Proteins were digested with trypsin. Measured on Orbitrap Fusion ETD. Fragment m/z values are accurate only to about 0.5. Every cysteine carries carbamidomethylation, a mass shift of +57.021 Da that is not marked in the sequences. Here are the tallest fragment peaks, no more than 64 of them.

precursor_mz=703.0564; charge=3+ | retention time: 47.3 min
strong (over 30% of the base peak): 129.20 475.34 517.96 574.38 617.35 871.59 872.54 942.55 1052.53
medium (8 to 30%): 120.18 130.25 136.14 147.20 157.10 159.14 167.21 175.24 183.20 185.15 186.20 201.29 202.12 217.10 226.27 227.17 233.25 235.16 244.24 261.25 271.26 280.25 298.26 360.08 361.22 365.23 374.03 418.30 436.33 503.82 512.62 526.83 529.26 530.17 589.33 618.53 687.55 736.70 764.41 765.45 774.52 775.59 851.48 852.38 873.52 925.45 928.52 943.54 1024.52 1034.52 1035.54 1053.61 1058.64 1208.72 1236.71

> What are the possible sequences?
SRPYLFSNSLSPAIVGASLK
Certainty: almost certain

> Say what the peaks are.
120.18 imm(F), 129.20 y1-H2O, 136.14 imm(Y), 147.20 y1, 227.17 b2-NH3, 244.24 b2, 418.30 y4, 475.34 y5, 526.83 b9^2, 574.38 y6, 589.33 a5, 617.35 b5, 618.53 b5 isotope, 687.55 y7, 764.41 b6, 765.45 b6 isotope, 851.48 b7, 852.38 b7 isotope, 942.55 y10, 943.54 y10 isotope, 1024.52 a9, 1034.52 b9-H2O, 1035.54 b9-NH3, 1052.53 b9, 1053.61 b9 isotope

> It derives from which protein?
2-amino-3-ketobutyrate coenzyme A ligase (kbl, A0AA94F0C9, Flavobacterium columnare), residues 267 to 286.

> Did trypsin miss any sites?
Zero.

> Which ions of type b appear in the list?
b2, b5, b6, b7 and b9.

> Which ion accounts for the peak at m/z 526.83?
The ion at m/z 526.83 is b9^2, corresponding to the first 9 residues (SRPYLFSNS), charge 2+.